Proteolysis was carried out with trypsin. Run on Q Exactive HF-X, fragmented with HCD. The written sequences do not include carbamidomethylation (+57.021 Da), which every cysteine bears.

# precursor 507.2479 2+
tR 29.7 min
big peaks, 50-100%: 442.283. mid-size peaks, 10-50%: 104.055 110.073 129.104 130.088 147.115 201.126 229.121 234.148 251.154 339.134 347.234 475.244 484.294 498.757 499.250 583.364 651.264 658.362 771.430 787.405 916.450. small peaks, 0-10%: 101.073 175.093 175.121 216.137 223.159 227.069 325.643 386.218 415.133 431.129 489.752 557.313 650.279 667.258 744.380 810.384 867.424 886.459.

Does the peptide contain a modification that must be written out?
Yes, it is modified: cyclisation to pyroglutamate on the N-terminus and oxidation on M4.

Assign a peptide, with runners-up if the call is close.
(pyro)-QDGM(ox)VHISK [99%]

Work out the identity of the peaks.
147.115 = y1, 234.148 = y2, 347.234 = y3, 484.294 = y4, 583.364 = y5, 227.069 = b2, 431.129 = b4, 667.258 = b6, 129.104 = y1-H2O, 130.088 = y1-NH3, 216.137 = y2-H2O, 475.244 = precursor-CH4SO^2, 101.073 = imm. Q, 104.055 = imm. M, 110.073 = imm. H

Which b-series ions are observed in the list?
b2, b4 and b6.